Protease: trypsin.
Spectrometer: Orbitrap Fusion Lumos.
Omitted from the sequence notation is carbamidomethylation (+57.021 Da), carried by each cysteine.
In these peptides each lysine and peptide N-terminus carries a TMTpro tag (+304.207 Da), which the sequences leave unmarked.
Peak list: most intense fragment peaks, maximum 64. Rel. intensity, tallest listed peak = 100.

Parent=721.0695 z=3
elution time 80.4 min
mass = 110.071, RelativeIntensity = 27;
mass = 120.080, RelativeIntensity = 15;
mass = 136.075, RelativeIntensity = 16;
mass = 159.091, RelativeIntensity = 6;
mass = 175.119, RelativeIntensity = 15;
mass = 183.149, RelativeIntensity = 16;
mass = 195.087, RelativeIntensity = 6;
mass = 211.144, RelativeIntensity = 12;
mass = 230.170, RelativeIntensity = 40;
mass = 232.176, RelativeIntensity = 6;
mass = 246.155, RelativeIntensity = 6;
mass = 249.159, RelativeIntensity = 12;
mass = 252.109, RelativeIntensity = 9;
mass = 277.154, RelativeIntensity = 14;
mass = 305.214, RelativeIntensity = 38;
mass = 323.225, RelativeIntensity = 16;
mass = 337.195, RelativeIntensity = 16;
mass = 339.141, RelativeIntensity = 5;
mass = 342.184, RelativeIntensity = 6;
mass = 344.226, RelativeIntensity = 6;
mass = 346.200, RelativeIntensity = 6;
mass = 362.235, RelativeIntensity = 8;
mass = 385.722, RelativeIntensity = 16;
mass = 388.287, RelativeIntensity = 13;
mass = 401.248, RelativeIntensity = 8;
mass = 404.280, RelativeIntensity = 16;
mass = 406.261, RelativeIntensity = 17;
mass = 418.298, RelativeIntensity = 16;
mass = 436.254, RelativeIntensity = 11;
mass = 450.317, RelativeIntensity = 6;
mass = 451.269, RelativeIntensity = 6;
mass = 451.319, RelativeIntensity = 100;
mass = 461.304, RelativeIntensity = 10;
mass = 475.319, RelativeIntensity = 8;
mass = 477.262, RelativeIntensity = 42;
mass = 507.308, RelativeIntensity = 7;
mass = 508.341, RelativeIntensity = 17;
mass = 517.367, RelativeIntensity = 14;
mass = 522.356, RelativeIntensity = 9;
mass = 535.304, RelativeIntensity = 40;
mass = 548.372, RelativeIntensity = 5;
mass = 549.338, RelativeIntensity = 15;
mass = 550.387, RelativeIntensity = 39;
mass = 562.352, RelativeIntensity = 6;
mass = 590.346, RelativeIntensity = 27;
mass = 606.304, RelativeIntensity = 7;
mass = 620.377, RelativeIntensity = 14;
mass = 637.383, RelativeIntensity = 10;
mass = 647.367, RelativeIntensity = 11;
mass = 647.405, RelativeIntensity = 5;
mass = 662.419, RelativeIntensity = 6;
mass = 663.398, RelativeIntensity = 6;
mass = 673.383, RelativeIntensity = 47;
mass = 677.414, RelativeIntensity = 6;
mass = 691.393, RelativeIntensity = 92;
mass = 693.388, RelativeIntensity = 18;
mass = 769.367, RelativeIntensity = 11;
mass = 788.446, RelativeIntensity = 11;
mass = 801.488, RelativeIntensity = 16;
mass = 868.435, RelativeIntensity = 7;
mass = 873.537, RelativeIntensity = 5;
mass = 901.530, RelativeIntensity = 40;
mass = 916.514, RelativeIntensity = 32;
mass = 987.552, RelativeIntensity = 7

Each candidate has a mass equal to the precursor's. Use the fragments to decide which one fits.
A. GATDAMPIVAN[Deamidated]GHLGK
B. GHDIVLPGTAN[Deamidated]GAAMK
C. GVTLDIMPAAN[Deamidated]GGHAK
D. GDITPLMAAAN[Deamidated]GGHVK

Final answer: D, GDITPLMAAAN[Deamidated]GGHVK. For the b and y ions, the match counts are 3 for A, 2 for B, 5 for C and 13 for D.

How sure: secure, 99%
Fragment ions: 110.071 is immonium H; 183.149 is int PL-CO; 195.087 is int GH; 211.144 is int PL; 252.109 is int GGH; 305.214 is whole tag; 342.184 is int PLM; 344.226 is y3²⁺; 362.235 is b1; 401.248 is y5²⁺; 451.319 is y1; 477.262 is b2; 550.387 is y2; 562.352 is a3; 590.346 is b3; 663.398 is a4; 673.383 is b4-H2O; 691.393 is b4; 788.446 is b5; 801.488 is y5; 873.537 is a6; 901.530 is b6; 916.514 is y6; 987.552 is y7